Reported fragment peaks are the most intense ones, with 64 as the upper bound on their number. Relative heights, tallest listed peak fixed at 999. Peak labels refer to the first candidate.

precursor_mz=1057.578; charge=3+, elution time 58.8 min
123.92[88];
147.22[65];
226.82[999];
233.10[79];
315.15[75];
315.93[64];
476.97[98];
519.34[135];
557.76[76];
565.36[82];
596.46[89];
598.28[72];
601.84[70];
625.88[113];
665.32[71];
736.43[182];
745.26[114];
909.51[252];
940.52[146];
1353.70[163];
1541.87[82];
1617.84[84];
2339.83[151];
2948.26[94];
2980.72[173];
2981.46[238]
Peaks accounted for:
y3 +GGK(+304.21) 565.36
y6 +GGG 736.43
y8 +GF 940.52
y12 1353.70
b2 +(+304.21)-TI 519.34
b6++ 625.88
b11++ 909.51
Top candidate: (+304.21)-TIPDSK(+304.21)PQVQDPSTQGFGGGGGK(+304.21)
Assignment confidence: 90%
Competing matches: none close
PTMs: a TMTpro tag on the N-terminus, a TMTpro tag on K6 and a TMTpro tag on K23; Molecular formula: C120[13C]21H227N31[15N]6O44; Theoretical neutral mass: 3169.7189 Da; Explained intensity: 28%; Cleavages seen: 6 of 22; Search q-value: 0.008; Protein: Acriflavin resistance protein (acrF, Q6MPG6); Protein positions: 650-672; Protein's organism: Bdellovibrio bacteriovorus; Measured neutral mass: 3169.712 Da; Residues the ladder does not order: T1-I2, P3-K6, P7-D11, P12-Q15, G16-F17, G21-K23

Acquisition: Species of origin: Bdellovibrio bacteriovorus HD100. The study measures the proteome of the predatory bacterium Bdellovibrio bacteriovorus HD100 across its whole predatory life cycle on Escherichia coli K-12 MG1655 prey, sampling from 15 min to 7 h after mixing, plus attack-phase predator and prey-only controls. Each biological replicate (five in total) was TMTpro 18-plex labelled with a pooled reference, then fractionated at high pH before LC-MS/MS. Recorded for this sample: strain: HD100 and K-12 MG1655; material: cell pellet; genotype: wild type; medium: Ca/HEPES buffer. Proteolysis was carried out with trypsin. The data come from Orbitrap Fusion Lumos.